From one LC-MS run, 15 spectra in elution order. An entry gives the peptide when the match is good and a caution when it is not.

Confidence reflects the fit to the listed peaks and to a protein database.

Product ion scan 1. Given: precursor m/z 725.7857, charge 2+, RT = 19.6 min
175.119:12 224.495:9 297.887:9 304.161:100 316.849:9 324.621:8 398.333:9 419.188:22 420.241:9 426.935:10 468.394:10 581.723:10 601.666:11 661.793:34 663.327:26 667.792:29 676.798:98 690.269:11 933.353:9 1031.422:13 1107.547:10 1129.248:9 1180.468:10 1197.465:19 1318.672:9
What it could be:
1) [TMTpro]-DQDS[Phospho]SDDER | 55%
2) [TMTpro]-DQDSS[Phospho]DDER | 45%
The doubt is over which residue is modified.
Source protein: DDB1- and CUL4-associated factor 8 (DCAF8, Q5TAQ9)
Protein positions: 126-134
Taxon: Homo sapiens
Assignments, assuming the first:
- y_2, 304.161
- precursor-H3PO4++, 676.798
- b_3, 663.327
- y_3, 419.188
- y_1, 175.119
- y_6-H3PO4, 690.269
- b_1, 420.241
- y_8-H3PO4, 933.353

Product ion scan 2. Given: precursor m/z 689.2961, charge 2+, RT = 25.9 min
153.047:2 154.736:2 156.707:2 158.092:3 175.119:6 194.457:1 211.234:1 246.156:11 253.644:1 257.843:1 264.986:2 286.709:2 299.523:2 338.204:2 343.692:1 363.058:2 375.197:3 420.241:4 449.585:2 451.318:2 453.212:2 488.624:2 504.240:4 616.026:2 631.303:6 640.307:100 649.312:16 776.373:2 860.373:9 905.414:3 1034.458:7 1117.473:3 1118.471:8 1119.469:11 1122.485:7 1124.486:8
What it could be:
1) [TMTpro]-DSAS[Phospho]EEEAR | 60%
2) [TMTpro]-DS[Phospho]ASEEEAR | 40%
The doubt is over which residue is modified.
Source protein: Cell growth-regulating nucleolar protein (LYAR, Q9NX58)
Protein positions: 257-265
Taxon: Homo sapiens
Assignments, assuming the first:
- precursor-H3PO4++, 640.307
- y_2, 246.156
- y_8-H3PO4, 860.373
- b_7-H3PO4, 1034.458
- y_1, 175.119
- y_4, 504.240
- b_1, 420.241
- b_6-H3PO4, 905.414
- y_3, 375.197
- y_1-NH3, 158.092
- b_5-H3PO4, 776.373

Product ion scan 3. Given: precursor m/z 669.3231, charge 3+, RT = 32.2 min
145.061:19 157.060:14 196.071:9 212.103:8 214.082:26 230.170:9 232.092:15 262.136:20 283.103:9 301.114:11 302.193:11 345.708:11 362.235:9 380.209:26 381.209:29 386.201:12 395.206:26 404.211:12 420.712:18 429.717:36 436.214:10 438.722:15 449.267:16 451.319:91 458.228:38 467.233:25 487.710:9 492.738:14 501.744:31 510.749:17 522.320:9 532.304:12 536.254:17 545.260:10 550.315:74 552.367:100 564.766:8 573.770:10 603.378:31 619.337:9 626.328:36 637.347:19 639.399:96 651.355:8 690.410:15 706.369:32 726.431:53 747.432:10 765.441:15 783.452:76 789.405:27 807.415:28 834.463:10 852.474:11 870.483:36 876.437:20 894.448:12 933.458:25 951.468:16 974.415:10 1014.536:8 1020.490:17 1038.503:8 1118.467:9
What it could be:
1) [TMTpro]-GSTSS[Phospho]TSGSSGSSTK[TMTpro] | 85%
2) [TMTpro]-GSTSST[Phospho]SGSSGSSTK[TMTpro] | 10%
The doubt is over which residue is modified.
Formula: C64[13C]14H135N18[15N]4O36P
Calculated mass: 2004.9498 Da
Precursor mass error: -1.2 ppm
Bond coverage: 11 of 14
Source protein: SAFB-like transcription modulator (SLTM, Q9NWH9)
Protein positions: 370-384
Taxon: Homo sapiens
Assignments, assuming the first:
- y_2, 552.367
- y_3, 639.399
- y_1, 451.319
- y_5, 783.452
- b_3, 550.315
- y_4, 726.431
- y_6, 870.483
- b_5-H3PO4, 706.369
- b_6-H3PO4, 807.415
- int SGS-H2O, 214.082
- int SG, 145.061
- b_4, 637.347
- b_2, 449.267
- b_8-H3PO4, 951.468
- int SGS, 232.092
- y_5-H2O, 765.441
- b_7-H3PO4, 894.448
- b_3-H2O, 532.304
- y_6-H2O, 852.474
- b_7-H2O, 974.415
- b_4-H2O, 619.337
- b_1, 362.235
- a_3, 522.320
- b_9-H2O, 1118.467
- y_8, 1014.536
- b_9-H3PO4, 1038.503

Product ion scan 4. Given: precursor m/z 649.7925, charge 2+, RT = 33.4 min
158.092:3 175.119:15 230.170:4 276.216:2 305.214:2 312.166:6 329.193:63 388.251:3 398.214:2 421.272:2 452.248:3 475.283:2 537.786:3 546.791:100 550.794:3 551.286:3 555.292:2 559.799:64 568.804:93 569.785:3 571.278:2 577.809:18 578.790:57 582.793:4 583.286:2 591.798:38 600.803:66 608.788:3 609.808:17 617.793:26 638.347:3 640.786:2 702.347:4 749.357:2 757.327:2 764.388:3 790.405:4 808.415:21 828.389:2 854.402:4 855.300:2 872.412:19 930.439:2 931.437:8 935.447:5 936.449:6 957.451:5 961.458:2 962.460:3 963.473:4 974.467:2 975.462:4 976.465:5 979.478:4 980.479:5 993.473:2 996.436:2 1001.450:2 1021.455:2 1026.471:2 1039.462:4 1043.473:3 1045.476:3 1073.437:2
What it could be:
1) [TMTpro]-M[Oxidation]SYTS[Phospho]PGR | 95%
Formula: C45[13C]7H85N12[15N]2O20PS
Calculated mass: 1297.5698 Da
Precursor mass error: +0.5 ppm
Bond coverage: 4 of 7
Source protein: Adenomatous polyposis coli protein (APC, P25054)
Protein positions: 2364-2371
Taxon: Homo sapiens
Assignments:
- precursor-H3PO4++, 600.803
- y_3, 329.193
- precursor-CH4SO++, 617.793
- b_5-H3PO4, 872.412
- y_1, 175.119
- y_3-NH3, 312.166
- b_3, 702.347
- y_1-NH3, 158.092
- b_1, 452.248
- b_3-CH4SO, 638.347
- b_2-CH4SO, 475.283
- y_4-H3PO4, 398.214
- b_7-H3PO4, 1026.471
- y_7-H3PO4, 749.357
- cleaved tag, 305.214
- precursor-H2O++, 640.786

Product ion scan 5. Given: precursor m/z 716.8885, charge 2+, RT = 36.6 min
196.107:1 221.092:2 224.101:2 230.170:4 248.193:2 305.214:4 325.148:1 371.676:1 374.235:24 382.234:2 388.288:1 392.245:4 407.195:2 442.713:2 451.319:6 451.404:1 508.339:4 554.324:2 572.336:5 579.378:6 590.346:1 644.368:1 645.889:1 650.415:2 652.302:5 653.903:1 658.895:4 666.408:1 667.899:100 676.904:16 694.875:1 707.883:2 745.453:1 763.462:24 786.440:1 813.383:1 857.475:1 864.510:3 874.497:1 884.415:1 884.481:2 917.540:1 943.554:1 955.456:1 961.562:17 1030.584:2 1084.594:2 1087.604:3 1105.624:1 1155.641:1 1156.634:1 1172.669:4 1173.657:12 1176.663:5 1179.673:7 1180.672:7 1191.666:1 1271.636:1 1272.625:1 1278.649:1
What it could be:
1) [TMTpro]-S[Phospho]PTPSQK[TMTpro] | 99%
Formula: C47[13C]14H104N11[15N]4O21P
Calculated mass: 1431.7620 Da
Precursor mass error: +0.3 ppm
Bond coverage: 6 of 6
Source protein: E3 ubiquitin-protein ligase PDZRN3 (PDZRN3, Q9UPQ7)
Protein positions: 848-854
Taxon: Homo sapiens
Assignments:
- precursor-H3PO4++, 667.899
- y_4, 763.462
- y_6, 961.562
- y_2, 579.378
- y_1, 451.319
- b_3-H3PO4, 572.336
- b_3-H2O, 652.302
- cleaved tag, 305.214
- y_5, 864.510
- y_4++, 382.234
- precursor-H2O++, 707.883
- b_6-H3PO4, 884.481
- y_3, 666.408
- y_6-H2O, 943.554
- y_4-H2O, 745.453

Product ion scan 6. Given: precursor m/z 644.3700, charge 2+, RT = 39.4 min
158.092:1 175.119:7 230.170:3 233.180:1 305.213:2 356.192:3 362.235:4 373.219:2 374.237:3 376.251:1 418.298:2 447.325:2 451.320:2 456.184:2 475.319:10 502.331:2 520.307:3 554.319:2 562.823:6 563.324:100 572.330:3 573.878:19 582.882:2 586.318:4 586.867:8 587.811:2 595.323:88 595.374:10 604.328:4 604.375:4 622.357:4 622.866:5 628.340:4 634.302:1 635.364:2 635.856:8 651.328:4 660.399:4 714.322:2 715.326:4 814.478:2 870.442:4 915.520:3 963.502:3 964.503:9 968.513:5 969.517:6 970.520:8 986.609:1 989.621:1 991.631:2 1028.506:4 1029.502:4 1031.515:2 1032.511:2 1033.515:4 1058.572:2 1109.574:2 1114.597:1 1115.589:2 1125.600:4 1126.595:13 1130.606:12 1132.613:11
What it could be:
1) [TMTpro]-LNQPGTPTR | 90%
Formula: C49[13C]7H95N15[15N]2O17
Calculated mass: 1286.7267 Da
Precursor mass error: -1.0 ppm
Bond coverage: 5 of 8
Source protein: Dual specificity mitogen-activated protein kinase kinase 2 (MAP2K2, P36507)
Protein positions: 389-397
Taxon: Homo sapiens
Assignments:
- precursor-NH3++, 635.856
- y_1, 175.119
- y_8, 870.442
- b_3, 660.399
- y_6, 628.340
- y_3-NH3, 356.192
- b_6, 915.520
- cleaved tag, 305.213
- precursor-H2O++, 635.364
- b_1, 418.298
- y_3, 373.219
- b_5, 814.478
- y_1-NH3, 158.092

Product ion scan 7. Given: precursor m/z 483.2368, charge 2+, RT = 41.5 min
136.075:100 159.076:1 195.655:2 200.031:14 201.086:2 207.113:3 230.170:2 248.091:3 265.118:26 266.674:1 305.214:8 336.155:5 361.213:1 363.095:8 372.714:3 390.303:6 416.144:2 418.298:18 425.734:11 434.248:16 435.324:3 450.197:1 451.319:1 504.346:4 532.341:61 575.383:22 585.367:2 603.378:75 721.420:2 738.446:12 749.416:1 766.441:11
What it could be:
1) [Acetyl]-S[Phospho]TPARRR | 40%
2) [Acetyl]-ST[Phospho]PARRR | 20%
The doubt is over which residue is modified.
Assignments, assuming the first:
- precursor-H3PO4++, 434.248
- y_6-H2O, 738.446

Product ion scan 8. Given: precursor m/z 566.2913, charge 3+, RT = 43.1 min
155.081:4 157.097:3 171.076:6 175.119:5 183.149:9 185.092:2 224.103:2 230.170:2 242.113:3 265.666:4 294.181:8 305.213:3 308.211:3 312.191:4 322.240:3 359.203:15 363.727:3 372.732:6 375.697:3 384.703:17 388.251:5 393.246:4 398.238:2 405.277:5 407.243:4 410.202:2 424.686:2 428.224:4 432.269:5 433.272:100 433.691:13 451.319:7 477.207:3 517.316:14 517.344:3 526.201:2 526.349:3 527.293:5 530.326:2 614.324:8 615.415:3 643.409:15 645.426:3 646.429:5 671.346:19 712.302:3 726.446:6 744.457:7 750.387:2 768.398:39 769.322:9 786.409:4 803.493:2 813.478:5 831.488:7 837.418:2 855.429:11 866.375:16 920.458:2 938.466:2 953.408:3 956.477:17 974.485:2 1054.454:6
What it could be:
1) [TMTpro]-QPLTSPGSVS[Phospho]PSR | 99%
Formula: C63[13C]7H119N18[15N]2O26P
Calculated mass: 1695.8518 Da
Precursor mass error: +0.2 ppm
Bond coverage: 10 of 12
Source protein: Dematin (DMTN, Q08495)
Protein positions: 7-19
Taxon: Homo sapiens
Assignments:
- b_1, 433.272
- y_8-H3PO4, 768.398
- y_7-H3PO4, 671.346
- y_8-H3PO4++, 384.703
- y_10-H3PO4, 956.477
- y_8, 866.375
- y_3, 359.203
- b_3, 643.409
- y_8++, 433.691
- y_9-H3PO4, 855.429
- y_7, 769.322
- int PLT-H2O, 294.181
- y_6-H3PO4, 614.324
- b_4, 744.457
- b_5, 831.488
- y_10, 1054.454
- b_4-H2O, 726.446
- a_1, 405.277
- y_5-H3PO4, 527.293
- b_5-H2O, 813.478
- y_1, 175.119
- y_4-H3PO4, 428.224
- int PLT, 312.191
- int PG, 155.081
- cleaved tag, 305.213
- a_3, 615.415
- int SPG, 242.113
- int SP-CO, 157.097
- y_6, 712.302
- y_9++, 477.207
- y_9, 953.408
- b_2, 530.326
- y_8-H2O++, 424.686
- int SPG-H2O, 224.103
- y_4, 526.201
- int SP, 185.092
- a_5, 803.493

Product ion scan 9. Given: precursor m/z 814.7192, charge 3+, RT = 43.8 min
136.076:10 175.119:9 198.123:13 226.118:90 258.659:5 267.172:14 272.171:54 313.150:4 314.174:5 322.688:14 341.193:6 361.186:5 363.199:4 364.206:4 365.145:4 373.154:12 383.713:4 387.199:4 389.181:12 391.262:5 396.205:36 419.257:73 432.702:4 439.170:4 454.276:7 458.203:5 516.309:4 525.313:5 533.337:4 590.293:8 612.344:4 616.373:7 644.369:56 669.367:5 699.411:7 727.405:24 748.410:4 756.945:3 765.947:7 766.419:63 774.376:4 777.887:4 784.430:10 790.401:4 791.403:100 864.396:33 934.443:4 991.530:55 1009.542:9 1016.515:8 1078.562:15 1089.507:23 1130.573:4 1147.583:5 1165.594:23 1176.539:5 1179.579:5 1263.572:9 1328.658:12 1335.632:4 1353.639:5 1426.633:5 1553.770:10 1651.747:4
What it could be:
1) [TMTpro]-NPQM[Oxidation]PQYSSPQPGSALS[Phospho]PR | 99%
Formula: C95[13C]7H162N27[15N]2O36PS
Calculated mass: 2441.1371 Da
Precursor mass error: -0.6 ppm
Bond coverage: 12 of 18
Source protein: AT-rich interactive domain-containing protein 1A (ARID1A, O14497)
Protein positions: 756-774
Taxon: Homo sapiens
Assignments:
- b_4, 791.403
- int PQ, 226.118
- b_1, 419.257
- y_8-H3PO4, 766.419
- b_3, 644.369
- y_10-H3PO4, 991.530
- y_2, 272.171
- y_8, 864.396
- b_4-CH4SO, 727.405
- y_12-H3PO4, 1165.594
- y_10, 1089.507
- y_11-H3PO4, 1078.562
- int PQ-CO, 198.123
- y_13-H3PO4, 1328.658
- int PQY, 389.181
- int PQM[Oxidation], 373.154
- y_15-H3PO4, 1553.770
- Y immonium, 136.076
- y_12, 1263.572
- y_1, 175.119
- b_6, 1016.515
- a_3, 616.373
- y_4-H3PO4, 454.276
- y_3-H3PO4, 341.193
- y_7-H3PO4, 669.367
- y_11, 1176.539
- b_7, 1179.579
- b_9, 1353.639
- y_13, 1426.633
- a_1, 391.262
- y_5-H3PO4, 525.313
- b_2, 516.309
- y_15, 1651.747
- int SPQ, 313.150
- y_3, 439.170
- y_8-H3PO4++, 383.713
- y_8++, 432.702
- y_6-H3PO4, 612.344
- b_4-NH3, 774.376
- b_9-H2O, 1335.632

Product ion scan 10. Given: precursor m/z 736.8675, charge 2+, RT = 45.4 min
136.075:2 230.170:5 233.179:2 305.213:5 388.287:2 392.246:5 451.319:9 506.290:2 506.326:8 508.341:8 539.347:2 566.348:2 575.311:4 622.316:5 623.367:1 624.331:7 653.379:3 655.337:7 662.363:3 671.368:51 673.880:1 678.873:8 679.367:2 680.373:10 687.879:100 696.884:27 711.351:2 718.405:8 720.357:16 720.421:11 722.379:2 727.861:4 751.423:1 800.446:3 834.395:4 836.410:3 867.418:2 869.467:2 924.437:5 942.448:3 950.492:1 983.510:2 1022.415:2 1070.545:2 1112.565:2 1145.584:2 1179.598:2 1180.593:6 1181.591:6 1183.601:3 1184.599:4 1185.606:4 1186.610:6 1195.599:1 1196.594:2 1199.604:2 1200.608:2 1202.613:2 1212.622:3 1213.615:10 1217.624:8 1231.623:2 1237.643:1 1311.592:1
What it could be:
1) [TMTpro]-SNS[Phospho]FSDK[TMTpro] | 98%
Formula: C48[13C]14H100N11[15N]4O23P
Calculated mass: 1471.7205 Da
Precursor mass error: -0.0 ppm
Bond coverage: 6 of 6
Source protein: Cytoplasmic dynein 2 intermediate chain 1 (DYNC2I1, Q8WVS4)
Protein positions: 245-251
Taxon: Homo sapiens
Assignments:
- precursor-H3PO4++, 687.879
- y_1, 451.319
- b_6-H3PO4, 924.437
- cleaved tag, 305.213
- b_1, 392.246
- b_3-H3PO4, 575.311
- precursor-H2O++, 727.861
- y_4, 800.446
- y_3, 653.379
- y_6-H3PO4, 983.510
- b_6, 1022.415
- y_5-H3PO4, 869.467
- b_4-H3PO4, 722.379
- b_2, 506.290
- y_2, 566.348

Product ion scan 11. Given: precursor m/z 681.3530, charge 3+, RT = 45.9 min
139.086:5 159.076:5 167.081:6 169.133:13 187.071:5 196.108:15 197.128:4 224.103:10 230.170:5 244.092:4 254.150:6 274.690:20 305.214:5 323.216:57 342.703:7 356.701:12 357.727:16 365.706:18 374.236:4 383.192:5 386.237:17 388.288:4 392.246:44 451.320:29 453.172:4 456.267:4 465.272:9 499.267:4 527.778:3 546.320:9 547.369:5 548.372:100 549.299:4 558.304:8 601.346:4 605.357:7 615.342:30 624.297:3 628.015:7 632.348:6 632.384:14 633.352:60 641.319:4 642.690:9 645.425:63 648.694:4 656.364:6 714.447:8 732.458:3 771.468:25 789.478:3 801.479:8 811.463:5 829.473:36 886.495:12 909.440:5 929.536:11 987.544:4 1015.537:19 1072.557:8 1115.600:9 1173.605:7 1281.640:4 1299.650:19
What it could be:
1) [TMTpro]-SPGSPVGEGTGS[Phospho]PPK[TMTpro] | 98%
Formula: C73[13C]14H143N18[15N]4O31P
Calculated mass: 2041.0378 Da
Precursor mass error: -0.3 ppm
Bond coverage: 11 of 14
Source protein: Alpha-adducin (ADD1, P35611)
Protein positions: 355-369
Taxon: Homo sapiens
Assignments:
- y_2, 548.372
- y_3, 645.425
- b_4, 633.352
- y_3++, 323.216
- b_1, 392.246
- b_6, 829.473
- b_4-H2O, 615.342
- y_1, 451.320
- y_5-H3PO4, 771.468
- y_2++, 274.690
- b_12-H3PO4, 1299.650
- b_8, 1015.537
- y_5-H3PO4++, 386.237
- y_4-H3PO4++, 357.727
- int PV-CO, 169.133
- b_7, 886.495
- y_7-H3PO4, 929.536
- y_7-H3PO4++, 465.272
- b_3, 546.320
- y_9-H3PO4, 1115.600
- b_9, 1072.557
- a_6, 801.479
- y_4-H3PO4, 714.447
- y_9-H3PO4++, 558.304
- b_10, 1173.605
- a_4, 605.357
- int PVG, 254.150
- y_11-H3PO4++, 656.364
- b_6-H2O, 811.463
- cleaved tag, 305.214
- int PVGE, 383.192
- int GE, 187.071
- int GT, 159.076
- precursor-H3PO4+++, 648.694
- int GEG, 244.092
- int PV, 197.128
- a_8, 987.544

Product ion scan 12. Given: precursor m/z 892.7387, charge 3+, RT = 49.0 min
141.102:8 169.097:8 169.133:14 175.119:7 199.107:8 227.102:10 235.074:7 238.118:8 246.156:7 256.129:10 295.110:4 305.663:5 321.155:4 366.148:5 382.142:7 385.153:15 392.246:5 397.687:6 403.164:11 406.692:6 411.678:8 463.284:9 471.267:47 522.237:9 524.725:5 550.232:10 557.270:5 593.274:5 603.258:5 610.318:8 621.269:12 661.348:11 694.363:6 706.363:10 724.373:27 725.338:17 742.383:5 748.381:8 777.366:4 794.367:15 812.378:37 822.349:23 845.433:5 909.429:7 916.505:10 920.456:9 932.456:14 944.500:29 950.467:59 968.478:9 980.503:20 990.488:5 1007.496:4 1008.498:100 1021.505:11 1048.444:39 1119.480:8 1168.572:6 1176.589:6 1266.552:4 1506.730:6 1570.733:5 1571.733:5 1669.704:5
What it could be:
1) [TMTpro]-SAM[Oxidation]DSPVPASM[Oxidation]FAPEPSS[Phospho]PGAAR | 90%
2) [TMTpro]-SAM[Oxidation]DSPVPASM[Oxidation]FAPEPS[Phospho]SPGAAR | 10%
The doubt is over which residue is modified.
Formula: C104[13C]7H176N27[15N]2O41PS2
Calculated mass: 2675.1933 Da
Precursor mass error: +0.4 ppm
Bond coverage: 15 of 22
Source protein: GTP-binding protein 1 (GTPBP1, O00178)
Protein positions: 8-30
Taxon: Homo sapiens
Assignments, assuming the first:
- b_7, 1008.498
- y_10-H3PO4, 950.467
- y_5, 471.267
- y_10, 1048.444
- b_5, 812.378
- b_7-CH4SO, 944.500
- y_8-H3PO4, 724.373
- y_8, 822.349
- a_7, 980.503
- b_4, 725.338
- b_5-H2O, 794.367
- int PASM[Oxidation]FA, 621.269
- y_8-NH3++, 403.164
- b_4-CH4SO, 661.348
- y_11-H3PO4, 1021.505
- int PASM[Oxidation]F, 550.232
- int PE, 227.102
- int PAS, 256.129
- b_2, 463.284
- int PAS-H2O, 238.118
- int PA-CO, 141.102
- b_3, 610.318
- y_11, 1119.480
- int PA, 169.097
- y_8++, 411.678
- b_5-CH4SO, 748.381
- int PE-CO, 199.107
- y_2, 246.156
- b_6, 909.429
- int SM[Oxidation], 235.074
- y_1, 175.119
- int SM[Oxidation]F, 382.142
- y_12-H3PO4, 1168.572
- b_9, 1176.589
- int M[Oxidation]FA, 366.148
- y_10++, 524.725
- b_7-H2O, 990.488
- b_6-CH4SO, 845.433
- y_16-H3PO4 isotope, 1571.733
- b_1, 392.246
- y_16-H3PO4, 1570.733
- y_12, 1266.552
- int M[Oxidation]F, 295.110

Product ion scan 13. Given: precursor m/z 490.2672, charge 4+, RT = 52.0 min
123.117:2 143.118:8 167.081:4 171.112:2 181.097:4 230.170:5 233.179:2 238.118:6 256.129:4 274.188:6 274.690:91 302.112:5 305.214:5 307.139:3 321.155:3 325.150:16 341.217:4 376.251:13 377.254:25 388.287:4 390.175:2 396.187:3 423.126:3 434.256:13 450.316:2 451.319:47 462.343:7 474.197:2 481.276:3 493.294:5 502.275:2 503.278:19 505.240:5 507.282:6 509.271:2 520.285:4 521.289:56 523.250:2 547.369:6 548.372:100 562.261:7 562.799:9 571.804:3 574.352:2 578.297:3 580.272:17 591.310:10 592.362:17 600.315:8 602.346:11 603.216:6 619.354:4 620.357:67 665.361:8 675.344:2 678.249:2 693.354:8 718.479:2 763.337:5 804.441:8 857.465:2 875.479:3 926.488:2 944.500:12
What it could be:
1) [TMTpro]-ESVPSAS[Phospho]PTGIPK[TMTpro] | 95%
Formula: C71[13C]14H143N16[15N]4O29P
Calculated mass: 1957.0419 Da
Precursor mass error: -1.1 ppm
Bond coverage: 8 of 12
Source protein: Intermembrane lipid transfer protein VPS13D (VPS13D, Q5THJ4)
Protein positions: 2073-2085
Taxon: Homo sapiens
Assignments:
- y_2, 548.372
- y_2++, 274.690
- b_3, 620.357
- b_2, 521.289
- y_1, 451.319
- b_2-H2O, 503.278
- a_3, 592.362
- b_1, 434.256
- b_7-H3PO4, 944.500
- b_3-H2O, 602.346
- int GI-CO, 143.118
- b_5, 804.441
- int PSA-H2O, 238.118
- cleaved tag, 305.214
- a_2, 493.294
- int PSA, 256.129
- b_6, 875.479
- int PSAS[Phospho], 423.126
- int GI, 171.112
- b_6-H2O, 857.465
- y_4, 718.479

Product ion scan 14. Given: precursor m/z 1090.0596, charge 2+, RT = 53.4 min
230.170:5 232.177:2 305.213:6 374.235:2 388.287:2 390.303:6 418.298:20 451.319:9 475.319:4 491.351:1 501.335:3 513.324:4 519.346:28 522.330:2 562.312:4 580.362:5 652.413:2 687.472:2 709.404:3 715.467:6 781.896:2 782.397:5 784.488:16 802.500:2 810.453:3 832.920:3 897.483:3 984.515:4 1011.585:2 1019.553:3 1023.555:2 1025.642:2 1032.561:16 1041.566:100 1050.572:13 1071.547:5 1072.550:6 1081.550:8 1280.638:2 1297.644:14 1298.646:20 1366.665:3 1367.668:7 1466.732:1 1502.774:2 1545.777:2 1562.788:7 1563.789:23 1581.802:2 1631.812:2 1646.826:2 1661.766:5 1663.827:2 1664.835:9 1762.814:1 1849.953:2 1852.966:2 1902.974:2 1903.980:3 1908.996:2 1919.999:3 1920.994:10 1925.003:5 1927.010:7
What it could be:
1) [TMTpro]-LTPVS[Phospho]PESSSTEEK[TMTpro] | 99%
Formula: C78[13C]14H154N17[15N]4O36P
Calculated mass: 2178.0954 Da
Precursor mass error: +4.2 ppm
Bond coverage: 11 of 13
Source protein: Sequestosome-1 (SQSTM1, Q13501)
Protein positions: 268-281
Taxon: Homo sapiens
Assignments:
- b_2, 519.346
- b_1, 418.298
- y_9 isotope, 1298.646
- b_5-H3PO4, 784.488
- y_9, 1297.644
- y_1, 451.319
- precursor-NH3++, 1081.550
- y_12-H3PO4, 1562.788
- y_7 isotope, 1072.550
- cleaved tag, 305.213
- a_1, 390.303
- b_4, 715.467
- y_7, 1071.547
- y_2, 580.362
- y_6, 984.515
- y_5, 897.483
- y_10-H3PO4, 1366.665
- y_3, 709.404
- b_2-H2O, 501.335
- y_4, 810.453
- a_4, 687.472
- y_13-H3PO4, 1663.827
- y_12-H3PO4++, 781.896
- a_2, 491.351

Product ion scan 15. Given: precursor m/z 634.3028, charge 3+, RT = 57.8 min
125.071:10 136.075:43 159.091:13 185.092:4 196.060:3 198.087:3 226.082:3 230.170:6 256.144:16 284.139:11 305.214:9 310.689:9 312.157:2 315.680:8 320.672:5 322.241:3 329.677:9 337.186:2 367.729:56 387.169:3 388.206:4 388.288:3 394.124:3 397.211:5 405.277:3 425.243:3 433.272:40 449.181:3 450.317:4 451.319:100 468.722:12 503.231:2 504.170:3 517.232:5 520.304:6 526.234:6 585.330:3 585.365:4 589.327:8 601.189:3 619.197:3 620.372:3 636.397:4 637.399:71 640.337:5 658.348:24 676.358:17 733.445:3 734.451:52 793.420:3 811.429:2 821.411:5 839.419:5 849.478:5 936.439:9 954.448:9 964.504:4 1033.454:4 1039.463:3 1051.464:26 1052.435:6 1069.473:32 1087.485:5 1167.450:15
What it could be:
1) [TMTpro]-QSS[Phospho]SYDDPWK[TMTpro] | 80%
2) [TMTpro]-QSSS[Phospho]YDDPWK[TMTpro] | 15%
The doubt is over which residue is modified.
Source protein: RalBP1-associated Eps domain-containing protein 1 (REPS1, Q96D71)
Protein positions: 271-280
Taxon: Homo sapiens
Assignments, assuming the first:
- y_1, 451.319
- y_2, 637.399
- y_3++, 367.729
- y_3, 734.451
- Y immonium, 136.075
- b_1, 433.272
- b_7-H3PO4, 1069.473
- b_4-H3PO4, 676.358
- int PW-CO, 256.144
- b_7, 1167.450
- W immonium, 159.091
- int PW, 284.139
- b_6-H3PO4, 954.448
- y_2-NH3++, 310.689
- cleaved tag, 305.214
- b_3-H3PO4, 589.327
- b_2, 520.304
- y_4, 849.478
- b_5-H3PO4, 839.419
- y_5, 964.504
- y_2-NH3, 620.372
- int YDD, 394.124
- y_4++, 425.243
- a_1, 405.277

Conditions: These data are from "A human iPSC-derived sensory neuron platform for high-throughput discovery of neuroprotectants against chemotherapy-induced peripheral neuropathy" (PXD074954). Derived from Homo sapiens. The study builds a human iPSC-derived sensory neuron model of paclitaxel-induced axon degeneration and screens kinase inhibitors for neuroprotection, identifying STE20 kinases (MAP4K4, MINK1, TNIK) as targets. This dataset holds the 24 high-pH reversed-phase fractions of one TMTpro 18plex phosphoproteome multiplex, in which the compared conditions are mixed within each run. Recorded for this sample: run type: fraction series; extract: Fe-NTA phosphopeptide enrichment; fraction: 6. Proteolytic enzyme: trypsin. Setup: Orbitrap Ascend, HCD.